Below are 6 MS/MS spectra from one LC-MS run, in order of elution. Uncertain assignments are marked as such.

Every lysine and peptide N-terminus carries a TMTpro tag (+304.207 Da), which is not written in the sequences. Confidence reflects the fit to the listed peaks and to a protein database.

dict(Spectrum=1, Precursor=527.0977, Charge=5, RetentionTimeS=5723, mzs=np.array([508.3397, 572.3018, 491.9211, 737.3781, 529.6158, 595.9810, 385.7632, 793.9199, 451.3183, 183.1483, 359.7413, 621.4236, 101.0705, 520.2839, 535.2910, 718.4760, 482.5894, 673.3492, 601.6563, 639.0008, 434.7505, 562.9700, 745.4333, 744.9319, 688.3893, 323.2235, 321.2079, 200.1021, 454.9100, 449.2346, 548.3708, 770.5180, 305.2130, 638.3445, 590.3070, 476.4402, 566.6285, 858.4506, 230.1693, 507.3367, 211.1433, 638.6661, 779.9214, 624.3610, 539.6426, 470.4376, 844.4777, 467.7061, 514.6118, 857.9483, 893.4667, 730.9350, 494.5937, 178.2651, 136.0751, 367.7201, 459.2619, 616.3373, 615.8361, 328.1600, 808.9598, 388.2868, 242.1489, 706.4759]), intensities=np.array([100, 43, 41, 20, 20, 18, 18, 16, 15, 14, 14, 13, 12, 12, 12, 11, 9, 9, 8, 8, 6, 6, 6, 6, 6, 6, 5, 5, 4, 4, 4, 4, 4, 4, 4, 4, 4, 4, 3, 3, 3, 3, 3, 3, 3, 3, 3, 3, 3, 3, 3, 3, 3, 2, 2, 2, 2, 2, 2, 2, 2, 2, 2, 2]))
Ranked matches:
- LRLT[+79.9663]PQHDQIQAQPLGK, confident, 98%
Matched peaks:
101.0705: imm. Q
183.1483: int PL-CO
200.1021: int QA
211.1433: int PL
242.1489: int QI
305.2130: whole tag
328.1600: int QAQ
359.7413: y4++
385.7632: b4-H3PO4++
434.7505: b4++
449.2346: b8+++
451.3183: y1+
491.9211: b9+++
508.3397: y2+
529.6158: b10+++
572.3018: b11+++
595.9810: b12+++
615.8361: b7++
616.3373: b7++ isotope
621.4236: y3+
624.3610: b8-H3PO4++
638.6661: b13+++
673.3492: b8++
688.3893: b9-H3PO4++
718.4760: y4+
737.3781: b9++
744.9319: b10-H3PO4++
745.4333: b10-H3PO4++ isotope
770.5180: b4-H3PO4+
793.9199: b10++
808.9598: b11-H3PO4++
844.4777: b12-H3PO4++
857.9483: b11++
858.4506: b11++ isotope
893.4667: b12++

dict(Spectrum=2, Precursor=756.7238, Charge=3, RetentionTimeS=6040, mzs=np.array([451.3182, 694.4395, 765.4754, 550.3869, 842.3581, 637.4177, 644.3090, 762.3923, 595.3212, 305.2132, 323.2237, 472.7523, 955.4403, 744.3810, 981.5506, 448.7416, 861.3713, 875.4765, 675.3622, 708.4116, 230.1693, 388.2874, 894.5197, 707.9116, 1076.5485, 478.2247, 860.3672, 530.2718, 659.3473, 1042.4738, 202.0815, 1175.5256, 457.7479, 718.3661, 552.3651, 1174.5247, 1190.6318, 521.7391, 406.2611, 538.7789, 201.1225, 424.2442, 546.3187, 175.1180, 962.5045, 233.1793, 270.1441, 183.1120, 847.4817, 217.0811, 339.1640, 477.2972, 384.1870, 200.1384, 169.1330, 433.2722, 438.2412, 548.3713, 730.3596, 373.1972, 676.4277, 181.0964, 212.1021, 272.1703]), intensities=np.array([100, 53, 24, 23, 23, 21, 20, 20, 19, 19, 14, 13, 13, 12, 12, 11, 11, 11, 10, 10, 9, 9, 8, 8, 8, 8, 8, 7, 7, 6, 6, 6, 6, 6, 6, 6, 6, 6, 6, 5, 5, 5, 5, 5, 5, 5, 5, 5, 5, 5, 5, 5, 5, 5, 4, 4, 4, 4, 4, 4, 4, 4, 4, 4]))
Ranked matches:
- TAS[+79.9663]ESISNLSEAGSVK, confident, 98%
Matched peaks:
183.1120: int SI-H2O
201.1225: int SI
202.0815: int SN
217.0811: int ES
305.2132: whole tag
406.2611: b1+
451.3182: y1+
477.2972: b2+
546.3187: b3-H3PO4+
550.3869: y2+
637.4177: y3+
675.3622: b4-H3PO4+
676.4277: y4-H2O+
694.4395: y4+
762.3923: b5-H3PO4+
765.4754: y5+
842.3581: b5-H2O+
860.3672: b5+
875.4765: b6-H3PO4+
894.5197: y6+
955.4403: b6-H2O+
962.5045: b7-H3PO4+
981.5506: y7+
1042.4738: b7-H2O+
1076.5485: b8-H3PO4+
1174.5247: b8+
1175.5256: b8+ isotope

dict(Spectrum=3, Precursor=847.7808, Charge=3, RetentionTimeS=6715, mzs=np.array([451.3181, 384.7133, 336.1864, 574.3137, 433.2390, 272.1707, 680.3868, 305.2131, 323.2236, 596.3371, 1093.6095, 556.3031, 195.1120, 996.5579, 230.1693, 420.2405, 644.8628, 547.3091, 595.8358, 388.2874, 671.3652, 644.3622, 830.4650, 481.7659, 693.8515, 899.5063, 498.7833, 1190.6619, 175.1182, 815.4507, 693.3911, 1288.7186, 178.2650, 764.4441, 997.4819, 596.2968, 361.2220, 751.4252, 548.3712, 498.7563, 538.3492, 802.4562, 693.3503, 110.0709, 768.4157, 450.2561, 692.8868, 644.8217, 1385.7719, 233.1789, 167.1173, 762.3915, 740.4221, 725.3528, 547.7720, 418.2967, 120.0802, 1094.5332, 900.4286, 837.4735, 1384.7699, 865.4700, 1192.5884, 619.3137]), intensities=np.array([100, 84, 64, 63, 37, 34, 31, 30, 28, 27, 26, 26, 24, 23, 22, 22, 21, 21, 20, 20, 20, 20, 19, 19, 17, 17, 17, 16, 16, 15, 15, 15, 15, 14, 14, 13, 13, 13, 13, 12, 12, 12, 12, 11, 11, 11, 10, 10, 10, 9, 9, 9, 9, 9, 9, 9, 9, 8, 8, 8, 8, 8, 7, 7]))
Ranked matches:
- DPGPPPPPPPPPPPPPPGLS[+79.9663]PR, probable, 90%
Matched peaks:
175.1182: y1+
272.1707: y2+
305.2131: whole tag
420.2405: b1+
450.2561: y9-H3PO4++
498.7833: y10-H3PO4++
547.3091: y11-H3PO4++
547.7720: y10++
556.3031: b3-H2O+
574.3137: b3+
595.8358: y12-H3PO4++
596.2968: y11++
596.3371: y12-H3PO4++ isotope
644.3622: y13-H3PO4++
644.8217: y12++
644.8628: y13-H3PO4++ isotope
671.3652: b4+
692.8868: y14-H3PO4++
693.3503: y13++
693.3911: y14-H3PO4++ isotope
693.8515: y13++ isotope
740.4221: a5+
768.4157: b5+
802.4562: y8-H3PO4+
837.4735: a6+
865.4700: b6+
899.5063: y9-H3PO4+
900.4286: y8+
996.5579: y10-H3PO4+
997.4819: y9+
1093.6095: y11-H3PO4+
1094.5332: y10+
1190.6619: y12-H3PO4+
1384.7699: y14-H3PO4+
1385.7719: y14-H3PO4+ isotope

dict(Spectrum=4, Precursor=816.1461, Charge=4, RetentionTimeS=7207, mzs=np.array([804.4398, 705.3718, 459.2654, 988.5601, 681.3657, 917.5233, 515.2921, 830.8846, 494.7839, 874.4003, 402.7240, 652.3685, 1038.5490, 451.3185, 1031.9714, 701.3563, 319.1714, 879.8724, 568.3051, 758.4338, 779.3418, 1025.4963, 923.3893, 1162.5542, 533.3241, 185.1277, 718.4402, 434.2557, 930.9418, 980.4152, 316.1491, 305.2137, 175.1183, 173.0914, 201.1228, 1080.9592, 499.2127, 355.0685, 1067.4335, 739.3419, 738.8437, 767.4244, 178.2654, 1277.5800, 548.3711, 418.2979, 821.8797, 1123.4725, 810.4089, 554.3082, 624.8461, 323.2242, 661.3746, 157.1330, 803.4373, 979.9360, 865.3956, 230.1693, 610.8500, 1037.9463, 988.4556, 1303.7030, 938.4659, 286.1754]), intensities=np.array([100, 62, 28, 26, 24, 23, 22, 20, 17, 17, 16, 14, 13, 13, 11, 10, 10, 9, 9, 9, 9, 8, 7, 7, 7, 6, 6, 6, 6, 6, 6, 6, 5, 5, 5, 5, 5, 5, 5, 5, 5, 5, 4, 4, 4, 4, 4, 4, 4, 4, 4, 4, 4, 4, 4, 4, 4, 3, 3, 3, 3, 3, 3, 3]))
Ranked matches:
- EVGDVIALSDISPSGAADHSQEPS[+79.9663]PVGSR, probable, 95%
Matched peaks:
157.1330: int IA-CO
175.1183: y1+
185.1277: int IA
201.1228: int LS
305.2137: whole tag
316.1491: int LSD
319.1714: y3+
434.2557: b1+
499.2127: int PSGAAD
515.2921: y5+
533.3241: b2+
681.3657: y7-H3PO4+
705.3718: b4+
738.8437: y15-H3PO4++
739.3419: y15-H3PO4++ isotope
779.3418: y7+
804.4398: b5+
810.4089: y8-H3PO4+
830.8846: y17-H3PO4++
874.4003: y18-H3PO4++
879.8724: y17++
917.5233: b6+
923.3893: y18++
930.9418: y19-H3PO4++
938.4659: y9-H3PO4+
979.9360: y19++
988.4556: y20-H3PO4++
988.5601: b7+
1025.4963: y10-H3PO4+
1031.9714: y21-H3PO4++
1080.9592: y21++
1123.4725: y10+
1162.5542: y11-H3PO4+
1277.5800: y12-H3PO4+
1303.7030: b10+

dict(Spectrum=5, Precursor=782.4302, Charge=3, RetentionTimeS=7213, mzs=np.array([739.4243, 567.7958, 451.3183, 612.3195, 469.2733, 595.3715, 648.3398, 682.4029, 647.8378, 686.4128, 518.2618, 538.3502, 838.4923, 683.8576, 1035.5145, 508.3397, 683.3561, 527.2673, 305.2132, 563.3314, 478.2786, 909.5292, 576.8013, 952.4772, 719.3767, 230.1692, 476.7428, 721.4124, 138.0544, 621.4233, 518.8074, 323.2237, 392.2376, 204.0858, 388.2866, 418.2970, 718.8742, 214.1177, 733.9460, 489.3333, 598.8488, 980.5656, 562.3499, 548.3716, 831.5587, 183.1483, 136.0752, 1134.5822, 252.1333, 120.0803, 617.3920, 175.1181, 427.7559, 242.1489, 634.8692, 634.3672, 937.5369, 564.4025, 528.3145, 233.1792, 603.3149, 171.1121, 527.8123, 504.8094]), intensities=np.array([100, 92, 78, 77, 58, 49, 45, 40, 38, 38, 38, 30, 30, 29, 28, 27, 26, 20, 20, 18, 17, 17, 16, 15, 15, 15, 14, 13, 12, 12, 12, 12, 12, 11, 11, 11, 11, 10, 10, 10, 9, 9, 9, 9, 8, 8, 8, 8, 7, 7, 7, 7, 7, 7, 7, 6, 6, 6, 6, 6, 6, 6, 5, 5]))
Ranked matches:
- LAGAS[+79.9663]PATVAAAAAVGSGSK, confident, 99%
Matched peaks:
214.1177: int AAA
242.1489: int VAA
305.2132: whole tag
418.2970: b1+
451.3183: y1+
489.3333: b2+
538.3502: y2+
595.3715: y3+
617.3920: b4+
682.4029: y4+
686.4128: b5-H3PO4+
721.4124: y5-H2O+
739.4243: y5+
838.4923: y6+
909.5292: y7+
952.4772: b7+
980.5656: y8+
1035.5145: b8-H2O+
1134.5822: b9-H2O+

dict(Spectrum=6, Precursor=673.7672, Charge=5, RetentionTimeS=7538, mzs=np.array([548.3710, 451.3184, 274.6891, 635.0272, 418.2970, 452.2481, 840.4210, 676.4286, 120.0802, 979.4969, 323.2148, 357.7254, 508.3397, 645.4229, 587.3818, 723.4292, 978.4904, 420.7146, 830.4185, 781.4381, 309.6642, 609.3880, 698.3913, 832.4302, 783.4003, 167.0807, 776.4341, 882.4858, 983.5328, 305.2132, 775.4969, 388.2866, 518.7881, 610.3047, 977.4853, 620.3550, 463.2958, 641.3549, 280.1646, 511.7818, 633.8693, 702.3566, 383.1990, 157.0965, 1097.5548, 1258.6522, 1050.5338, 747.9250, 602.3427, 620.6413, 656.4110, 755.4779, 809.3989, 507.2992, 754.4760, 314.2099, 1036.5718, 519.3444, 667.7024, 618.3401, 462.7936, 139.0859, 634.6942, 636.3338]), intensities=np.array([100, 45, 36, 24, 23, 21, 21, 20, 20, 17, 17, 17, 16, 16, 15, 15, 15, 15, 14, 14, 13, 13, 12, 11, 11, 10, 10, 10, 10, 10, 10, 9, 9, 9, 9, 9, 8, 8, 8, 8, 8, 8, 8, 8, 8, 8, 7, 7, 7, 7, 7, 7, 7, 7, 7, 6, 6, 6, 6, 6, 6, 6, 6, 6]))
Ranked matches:
- M[+15.9949]PSFGVSAPGKPS[+79.9663]LEASLEVGAPK, possible, 40%
- M[+15.9949]PSFGVSAPGKPSLEAS[+79.9663]LEVGAPK, possible, 40%
- M[+15.9949]PSFGVS[+79.9663]APGKPSLEASLEVGAPK, unlikely, 10%
The peaks do not settle the modification site.
Matched peaks, taking the likeliest candidate:
120.0802: imm. F
274.6891: y2++
305.2132: whole tag
451.3184: y1+
452.2481: b1+
548.3710: y2+
587.3818: int PGK
636.3338: b3+
676.4286: y4+
775.4969: y5+
783.4003: b4+
832.4302: y13-H2O++
840.4210: b5+
882.4858: b12-NH3++
1097.5548: b8+

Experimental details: Recorded for this sample: fraction: 1. enzyme=trypsin. Peptides were fragmented with HCD.